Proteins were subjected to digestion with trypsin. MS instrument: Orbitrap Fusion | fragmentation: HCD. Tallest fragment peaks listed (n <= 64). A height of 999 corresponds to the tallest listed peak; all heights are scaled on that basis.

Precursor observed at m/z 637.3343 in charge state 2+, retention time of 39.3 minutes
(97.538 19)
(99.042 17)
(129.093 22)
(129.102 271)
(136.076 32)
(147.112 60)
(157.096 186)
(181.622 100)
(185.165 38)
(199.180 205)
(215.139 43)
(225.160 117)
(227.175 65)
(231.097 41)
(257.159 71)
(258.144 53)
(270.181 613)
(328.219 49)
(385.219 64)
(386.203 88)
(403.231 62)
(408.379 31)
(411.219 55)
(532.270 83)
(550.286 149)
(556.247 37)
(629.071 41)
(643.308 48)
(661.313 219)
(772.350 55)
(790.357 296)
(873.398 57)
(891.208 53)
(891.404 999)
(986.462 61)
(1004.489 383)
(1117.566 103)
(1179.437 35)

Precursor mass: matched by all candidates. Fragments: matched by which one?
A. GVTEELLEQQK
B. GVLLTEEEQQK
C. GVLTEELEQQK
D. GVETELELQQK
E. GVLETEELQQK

B; GVLLTEEEQQK. Matched b and y fragment ions: 6 for A, 10 for B, 7 for C, 4 for D and 6 for E.

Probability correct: 99%
Assigned peaks:
- a2, 129.10
- y1, 147.11
- b2, 157.10
- internal-LL-CO, 199.18
- internal-LT, 215.14
- internal-LL, 227.18
- internal-TE, 231.10
- y2-H2O, 257.16
- y2-NH3, 258.14
- b3, 270.18
- y3-H2O, 385.22
- y3-NH3, 386.20
- y3, 403.23
- y4, 532.27
- y9-H2O++, 550.29
- y5-H2O, 643.31
- y5, 661.31
- y6-H2O, 772.35
- y6, 790.36
- y7-H2O, 873.40
- y7, 891.40
- y8, 1004.49
- y9, 1117.57